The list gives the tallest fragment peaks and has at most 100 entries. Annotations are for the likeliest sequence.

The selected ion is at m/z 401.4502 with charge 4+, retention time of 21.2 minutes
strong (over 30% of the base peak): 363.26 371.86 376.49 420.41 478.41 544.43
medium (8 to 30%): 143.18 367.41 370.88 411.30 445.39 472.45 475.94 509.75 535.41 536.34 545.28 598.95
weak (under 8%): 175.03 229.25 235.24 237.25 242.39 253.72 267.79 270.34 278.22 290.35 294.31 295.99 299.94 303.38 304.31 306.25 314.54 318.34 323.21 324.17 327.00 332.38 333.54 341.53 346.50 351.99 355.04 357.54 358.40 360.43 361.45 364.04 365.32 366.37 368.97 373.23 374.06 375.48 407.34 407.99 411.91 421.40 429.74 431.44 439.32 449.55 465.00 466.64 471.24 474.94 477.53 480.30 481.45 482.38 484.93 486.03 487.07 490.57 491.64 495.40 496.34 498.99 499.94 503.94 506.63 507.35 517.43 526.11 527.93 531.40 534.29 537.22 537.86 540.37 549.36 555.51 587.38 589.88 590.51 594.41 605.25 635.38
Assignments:
- a1+, 143.18
- y1+, 175.03
- b9+++, 367.41
- y6++, 371.86
- b3+, 407.34
- y7-H2O++, 411.30
- y7++, 420.41
- y11+++, 445.39
- y8-H2O++, 475.94
- y12+++, 478.41
- y10++, 598.95
- y5+, 605.25
- b5+, 635.38
Ranked matches:
- (cam)-LVHVEEPHTETVR | moderate
- LVH(cam)VEEPHTETVR | very low
Source protein: Alpha-2-macroglobulin (A2M, P01023) | Precursor neutral mass: 1601.772 Da

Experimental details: Derived from Homo sapiens. Sample details: material: cerebrospinal fluid; clinical group: pneumococcal meningitis; time: hospital admission, before antibiotics. The protein sample was treated with trypsin for digestion. Fragment spectra were generated by CID and measured on LTQ Orbitrap. Fragment tolerance: 0.5 m/z.